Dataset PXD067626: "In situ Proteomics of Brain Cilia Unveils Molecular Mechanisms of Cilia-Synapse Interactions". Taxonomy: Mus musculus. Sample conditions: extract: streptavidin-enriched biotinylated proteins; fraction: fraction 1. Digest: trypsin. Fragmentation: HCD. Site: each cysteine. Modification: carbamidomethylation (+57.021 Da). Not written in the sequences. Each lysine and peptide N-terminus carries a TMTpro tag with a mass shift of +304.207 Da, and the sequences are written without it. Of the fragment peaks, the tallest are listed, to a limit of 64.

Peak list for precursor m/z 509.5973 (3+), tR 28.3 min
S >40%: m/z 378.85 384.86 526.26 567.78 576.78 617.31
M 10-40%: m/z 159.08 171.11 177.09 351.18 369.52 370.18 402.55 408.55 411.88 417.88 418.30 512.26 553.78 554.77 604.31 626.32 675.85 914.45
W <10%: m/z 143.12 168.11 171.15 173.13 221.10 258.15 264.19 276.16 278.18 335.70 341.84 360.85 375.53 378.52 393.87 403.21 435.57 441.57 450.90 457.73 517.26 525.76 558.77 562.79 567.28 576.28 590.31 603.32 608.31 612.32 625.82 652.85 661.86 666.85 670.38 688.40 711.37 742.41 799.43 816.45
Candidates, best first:
* LHDEDHTVVAS (prob. 0.99)
PTMs: only the fixed ones
Elemental formula: C59[13C]7H104N16[15N]2O23
Bonds covered: 10 of 10
Precursor neutral mass: 1525.770 Da
Peak identities:
143.12 internal VA-28
159.08 y2-18
171.11 internal VA
177.09 y2
258.15 y3-18
276.16 y3
278.18 b2^2
335.70 b3^2
418.30 b1
457.73 b5^2
517.26 b6-18^2
526.26 b6^2
567.78 b7-18^2
576.78 b7^2
617.31 b8-18^2
626.32 b8^2
666.85 b9-18^2
670.38 b3
675.85 b9^2
711.37 b10^2
799.43 b4
914.45 b5